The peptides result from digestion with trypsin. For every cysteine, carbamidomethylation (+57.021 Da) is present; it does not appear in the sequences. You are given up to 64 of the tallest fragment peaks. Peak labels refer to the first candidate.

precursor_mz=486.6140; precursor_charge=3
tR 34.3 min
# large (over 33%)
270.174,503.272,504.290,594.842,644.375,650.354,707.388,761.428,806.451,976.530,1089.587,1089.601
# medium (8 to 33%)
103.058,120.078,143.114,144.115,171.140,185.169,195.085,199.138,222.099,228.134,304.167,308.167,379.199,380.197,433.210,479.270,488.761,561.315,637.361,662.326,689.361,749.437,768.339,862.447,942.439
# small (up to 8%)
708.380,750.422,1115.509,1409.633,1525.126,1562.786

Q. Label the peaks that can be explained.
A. y2 at 304.167 | y3 at 433.210 | y4 at 561.315 | y6 at 761.428 | y8 at 976.530 | y8^2 at 488.761 | y9 at 1089.587 | y10^2 at 594.842 | y11^2 at 644.375 | internal LN at 228.134

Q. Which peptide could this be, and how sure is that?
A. GIVVLNTSLKEER [0.99]